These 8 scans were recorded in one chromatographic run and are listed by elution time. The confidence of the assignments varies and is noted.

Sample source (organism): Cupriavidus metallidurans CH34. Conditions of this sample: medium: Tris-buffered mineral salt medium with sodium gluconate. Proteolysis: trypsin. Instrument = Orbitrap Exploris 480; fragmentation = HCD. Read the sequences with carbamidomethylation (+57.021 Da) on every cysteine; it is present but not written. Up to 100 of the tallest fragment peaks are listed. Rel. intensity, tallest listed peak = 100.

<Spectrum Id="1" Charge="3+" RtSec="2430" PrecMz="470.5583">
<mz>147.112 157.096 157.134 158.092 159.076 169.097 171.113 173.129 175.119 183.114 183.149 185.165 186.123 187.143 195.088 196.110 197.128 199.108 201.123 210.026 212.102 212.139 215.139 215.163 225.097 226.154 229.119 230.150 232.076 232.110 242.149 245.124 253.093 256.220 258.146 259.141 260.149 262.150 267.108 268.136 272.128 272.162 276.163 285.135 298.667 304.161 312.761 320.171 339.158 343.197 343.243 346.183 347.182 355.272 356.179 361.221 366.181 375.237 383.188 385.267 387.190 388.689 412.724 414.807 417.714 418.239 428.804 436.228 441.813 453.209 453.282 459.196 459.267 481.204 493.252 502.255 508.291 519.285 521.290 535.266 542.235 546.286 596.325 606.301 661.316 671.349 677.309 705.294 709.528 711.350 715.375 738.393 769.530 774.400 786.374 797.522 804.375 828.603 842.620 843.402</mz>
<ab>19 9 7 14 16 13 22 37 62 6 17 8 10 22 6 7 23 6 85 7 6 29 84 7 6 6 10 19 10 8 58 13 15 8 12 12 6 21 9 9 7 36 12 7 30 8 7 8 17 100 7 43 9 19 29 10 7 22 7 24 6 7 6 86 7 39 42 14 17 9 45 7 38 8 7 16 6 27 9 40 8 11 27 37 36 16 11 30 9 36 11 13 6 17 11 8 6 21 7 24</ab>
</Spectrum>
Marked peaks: y1 (175.119), y4 (535.266), y5 (606.301), b6 (705.294), y3 (375.237), y1-NH3 (158.092), y2 (276.163), y2-NH3 (259.141), y4^2 (268.136), b5 (542.235), b7 (804.375)
Likeliest peptide: FAHEGYVACVTR
Confidence in the match: 90%
Bond coverage: 7 of 11
Protein's organism: Cupriavidus metallidurans

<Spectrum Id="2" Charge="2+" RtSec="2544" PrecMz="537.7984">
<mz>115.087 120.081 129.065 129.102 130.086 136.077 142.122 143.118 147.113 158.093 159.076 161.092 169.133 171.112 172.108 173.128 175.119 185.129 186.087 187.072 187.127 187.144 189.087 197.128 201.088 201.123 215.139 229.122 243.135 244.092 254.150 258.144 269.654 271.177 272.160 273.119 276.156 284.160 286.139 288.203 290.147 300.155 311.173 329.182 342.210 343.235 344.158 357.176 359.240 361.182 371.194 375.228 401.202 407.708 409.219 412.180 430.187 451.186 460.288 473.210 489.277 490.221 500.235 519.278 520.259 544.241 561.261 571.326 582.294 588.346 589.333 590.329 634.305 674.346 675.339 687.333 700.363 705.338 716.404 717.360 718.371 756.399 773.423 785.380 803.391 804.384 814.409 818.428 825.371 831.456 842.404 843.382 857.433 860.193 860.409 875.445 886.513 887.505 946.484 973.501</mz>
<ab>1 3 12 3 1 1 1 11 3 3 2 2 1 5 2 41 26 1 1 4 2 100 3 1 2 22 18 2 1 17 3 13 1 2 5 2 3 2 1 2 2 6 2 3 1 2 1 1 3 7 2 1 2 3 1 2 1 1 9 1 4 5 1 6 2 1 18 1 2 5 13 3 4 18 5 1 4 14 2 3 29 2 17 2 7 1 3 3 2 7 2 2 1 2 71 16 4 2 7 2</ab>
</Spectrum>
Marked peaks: y1 (175.119), y7 (773.423), y5 (588.346), y8 (886.513), y4 (489.277), y1-NH3 (158.093), b2 (189.087), y6 (716.404), a2 (161.092), y2-NH3 (271.177), b3-H2O (284.160), y2 (288.203), y7-NH3 (756.399)
Likeliest peptide: TSIGQVSNLR
Confidence in the match: 90%
Bond coverage: 7 of 9
Protein's organism: Cupriavidus metallidurans
Another precursor seems to contribute: TLGELAEADR, charge 2, m/z 537.77; its peaks: b2 (215.139), b3 (272.160), y2 (290.147), y3 (361.182), b4 (401.202), y5 (561.261), y6 (674.346), y7 (803.391), y8 (860.409)

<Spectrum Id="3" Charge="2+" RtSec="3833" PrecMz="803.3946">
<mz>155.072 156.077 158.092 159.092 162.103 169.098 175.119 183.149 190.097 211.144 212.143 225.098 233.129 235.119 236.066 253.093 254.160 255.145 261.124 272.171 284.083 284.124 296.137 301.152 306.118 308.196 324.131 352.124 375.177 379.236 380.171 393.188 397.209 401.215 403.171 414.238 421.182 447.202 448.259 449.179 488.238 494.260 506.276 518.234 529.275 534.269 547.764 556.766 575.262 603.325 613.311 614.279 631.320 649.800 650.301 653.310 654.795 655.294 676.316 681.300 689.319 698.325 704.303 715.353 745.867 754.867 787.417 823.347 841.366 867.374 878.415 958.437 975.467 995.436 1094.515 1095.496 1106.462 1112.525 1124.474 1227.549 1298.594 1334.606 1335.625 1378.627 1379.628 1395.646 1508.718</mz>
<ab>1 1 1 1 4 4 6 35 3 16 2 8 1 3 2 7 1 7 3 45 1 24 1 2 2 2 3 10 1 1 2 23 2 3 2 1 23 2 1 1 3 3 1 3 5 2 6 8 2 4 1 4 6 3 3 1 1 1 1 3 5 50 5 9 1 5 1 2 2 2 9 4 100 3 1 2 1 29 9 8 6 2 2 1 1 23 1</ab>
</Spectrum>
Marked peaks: no assignments
Likeliest peptide: no confident match

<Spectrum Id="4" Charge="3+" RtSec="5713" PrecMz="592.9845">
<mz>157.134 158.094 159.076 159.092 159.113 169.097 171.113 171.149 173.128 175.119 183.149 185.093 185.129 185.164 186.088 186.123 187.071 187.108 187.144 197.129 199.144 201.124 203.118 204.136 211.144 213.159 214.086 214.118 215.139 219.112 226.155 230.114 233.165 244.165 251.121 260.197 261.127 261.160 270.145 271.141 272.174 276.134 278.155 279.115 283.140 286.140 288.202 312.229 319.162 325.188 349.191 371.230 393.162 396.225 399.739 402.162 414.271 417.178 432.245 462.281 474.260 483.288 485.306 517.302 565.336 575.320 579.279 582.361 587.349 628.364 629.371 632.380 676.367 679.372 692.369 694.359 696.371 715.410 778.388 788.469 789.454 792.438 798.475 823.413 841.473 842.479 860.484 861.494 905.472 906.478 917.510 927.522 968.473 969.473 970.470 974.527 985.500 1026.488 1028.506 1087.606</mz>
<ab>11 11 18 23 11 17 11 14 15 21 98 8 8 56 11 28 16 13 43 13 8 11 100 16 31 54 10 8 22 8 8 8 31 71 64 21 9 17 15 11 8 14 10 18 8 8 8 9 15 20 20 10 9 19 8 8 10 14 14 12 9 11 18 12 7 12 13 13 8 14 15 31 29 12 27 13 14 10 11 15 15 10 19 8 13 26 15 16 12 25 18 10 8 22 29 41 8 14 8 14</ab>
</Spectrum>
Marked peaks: y2 (244.165), y6 (632.380), y9 (917.510), y5 (485.306), b2-H2O (169.097), y8 (788.469), b3-H2O (270.145), b2 (187.108), a2 (159.113), y4 (414.271), b10-H2O (1028.506), y2-H2O (226.155)
Likeliest peptide: VSTIETTQEGVFAGLPK
Confidence in the match: 90%
Bond coverage: 7 of 16
Protein's organism: Cupriavidus metallidurans

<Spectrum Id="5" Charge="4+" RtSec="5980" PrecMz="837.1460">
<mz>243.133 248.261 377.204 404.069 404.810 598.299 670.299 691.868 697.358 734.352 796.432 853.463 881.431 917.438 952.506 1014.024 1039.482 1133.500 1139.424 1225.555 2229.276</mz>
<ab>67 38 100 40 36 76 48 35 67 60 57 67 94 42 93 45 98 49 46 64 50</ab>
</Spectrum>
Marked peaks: no assignments
Likeliest peptide: none found

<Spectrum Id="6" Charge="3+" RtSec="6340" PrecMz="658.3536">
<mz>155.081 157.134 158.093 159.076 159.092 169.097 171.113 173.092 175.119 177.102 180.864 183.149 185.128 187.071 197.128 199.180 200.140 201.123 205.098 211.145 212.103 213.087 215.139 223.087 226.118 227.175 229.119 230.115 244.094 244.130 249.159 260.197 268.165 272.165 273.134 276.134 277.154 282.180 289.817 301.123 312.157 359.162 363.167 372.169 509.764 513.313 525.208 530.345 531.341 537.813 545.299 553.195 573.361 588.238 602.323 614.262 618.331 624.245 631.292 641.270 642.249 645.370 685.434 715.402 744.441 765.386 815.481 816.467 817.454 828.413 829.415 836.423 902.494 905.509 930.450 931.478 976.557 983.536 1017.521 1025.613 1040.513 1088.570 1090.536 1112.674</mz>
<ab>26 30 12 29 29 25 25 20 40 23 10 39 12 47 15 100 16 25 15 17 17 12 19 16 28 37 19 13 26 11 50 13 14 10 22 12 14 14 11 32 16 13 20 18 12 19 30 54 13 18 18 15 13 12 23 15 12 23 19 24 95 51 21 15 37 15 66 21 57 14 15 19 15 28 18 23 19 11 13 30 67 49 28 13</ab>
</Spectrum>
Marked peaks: no assignments
Likeliest peptide: unidentified

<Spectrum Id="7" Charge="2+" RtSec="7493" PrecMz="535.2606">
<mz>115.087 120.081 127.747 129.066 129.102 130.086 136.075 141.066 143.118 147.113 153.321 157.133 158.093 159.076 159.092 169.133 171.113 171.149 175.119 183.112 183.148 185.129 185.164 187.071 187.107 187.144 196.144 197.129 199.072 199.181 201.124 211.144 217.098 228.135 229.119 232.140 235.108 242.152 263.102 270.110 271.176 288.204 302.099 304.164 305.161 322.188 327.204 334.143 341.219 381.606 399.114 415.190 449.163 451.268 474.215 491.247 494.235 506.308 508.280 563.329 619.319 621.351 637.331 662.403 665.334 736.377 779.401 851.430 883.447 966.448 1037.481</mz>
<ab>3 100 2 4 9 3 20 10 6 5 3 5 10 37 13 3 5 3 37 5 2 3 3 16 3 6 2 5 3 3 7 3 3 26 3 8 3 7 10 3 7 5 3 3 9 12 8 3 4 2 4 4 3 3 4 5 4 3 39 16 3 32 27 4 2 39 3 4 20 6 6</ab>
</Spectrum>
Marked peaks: imm. F (120.081), y5 (736.377), a2 (159.076), y1 (175.119), y4 (621.351), y6 (883.447), b2 (187.071), imm. W (159.092), y2 (322.188), y1-NH3 (158.093), int FD (263.102), y2-NH3 (305.161), int DI-CO (201.124), int DI (229.119), b4 (449.163), int FD-CO (235.108), b3 (334.143)
Likeliest peptide: DAFDIWFR
Confidence in the match: 65%

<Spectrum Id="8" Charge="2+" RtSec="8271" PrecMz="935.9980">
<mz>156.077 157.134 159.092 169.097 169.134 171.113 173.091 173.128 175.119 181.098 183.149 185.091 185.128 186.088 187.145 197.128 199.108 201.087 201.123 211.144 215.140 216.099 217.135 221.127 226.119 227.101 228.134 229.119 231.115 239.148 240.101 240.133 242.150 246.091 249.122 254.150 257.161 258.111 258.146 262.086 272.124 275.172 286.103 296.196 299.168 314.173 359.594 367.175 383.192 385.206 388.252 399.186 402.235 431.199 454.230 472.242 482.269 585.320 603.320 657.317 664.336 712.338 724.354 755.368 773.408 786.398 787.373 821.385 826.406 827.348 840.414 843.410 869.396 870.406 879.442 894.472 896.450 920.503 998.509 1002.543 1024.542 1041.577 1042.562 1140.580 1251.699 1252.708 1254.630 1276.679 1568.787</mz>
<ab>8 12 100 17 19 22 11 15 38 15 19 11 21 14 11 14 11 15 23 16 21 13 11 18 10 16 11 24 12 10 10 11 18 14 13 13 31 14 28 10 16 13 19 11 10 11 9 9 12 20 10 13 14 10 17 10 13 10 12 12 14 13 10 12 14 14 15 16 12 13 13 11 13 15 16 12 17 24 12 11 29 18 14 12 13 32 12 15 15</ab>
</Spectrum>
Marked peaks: no assignments
Likeliest peptide: unidentified